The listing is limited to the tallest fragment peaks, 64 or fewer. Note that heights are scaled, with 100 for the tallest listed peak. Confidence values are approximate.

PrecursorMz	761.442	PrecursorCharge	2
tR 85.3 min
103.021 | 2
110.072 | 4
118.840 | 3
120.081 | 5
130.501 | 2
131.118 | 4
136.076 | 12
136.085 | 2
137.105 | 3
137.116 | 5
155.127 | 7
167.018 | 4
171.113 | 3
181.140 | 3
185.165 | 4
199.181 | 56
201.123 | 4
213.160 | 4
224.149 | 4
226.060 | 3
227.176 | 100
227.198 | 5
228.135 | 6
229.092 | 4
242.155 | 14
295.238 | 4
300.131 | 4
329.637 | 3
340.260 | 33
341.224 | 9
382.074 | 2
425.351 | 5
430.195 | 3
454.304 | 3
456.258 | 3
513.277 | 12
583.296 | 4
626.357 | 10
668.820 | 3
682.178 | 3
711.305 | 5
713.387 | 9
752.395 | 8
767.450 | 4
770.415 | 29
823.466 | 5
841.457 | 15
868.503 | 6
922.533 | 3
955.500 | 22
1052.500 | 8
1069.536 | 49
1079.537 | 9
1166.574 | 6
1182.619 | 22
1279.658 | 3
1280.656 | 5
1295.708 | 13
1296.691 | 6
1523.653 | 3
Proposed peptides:
#1 LLLINNAGSLGDVSK(+8.01) (prob. 0.99)
Modified residues: a heavy SILAC label on K15
Molecular formula: C60[13C]6H116N16[15N]2O22
Monoisotopic mass: 1520.8654 Da
Matched intensity: 77%
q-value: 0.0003
Residues the ladder does not order: none
Matched peaks: y(1) (155.13), y(2) (242.16), y(3) (341.22), y(4) (456.26), y(5) (513.28), y(6) (626.36), y(7) (713.39), y(8) (770.42), y(9) (841.46), y(10) (955.50), y(11) (1069.54), y(12) (1182.62), y(13) (1295.71), b(2) (227.18), b(3) (340.26), y(1)-H2O (137.12), y(2)-H2O (224.15), y(8)-H2O (752.40), y(11)-NH3 (1052.50), y(12)-NH3 2+ (583.30), a(2) (199.18), internal LG (171.11), internal SL (201.12), internal IN (228.14), internal NN (229.09), internal NNA (300.13), internal LLIN (454.30)

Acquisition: The sample under study is from Homo sapiens. The sample: strain: SNU-1; material: cells; health: stomach cancer; fraction: fraction 7. Proteolysis was carried out with trypsin. Spectra were acquired by HCD fragmentation; the instrument was Q Exactive.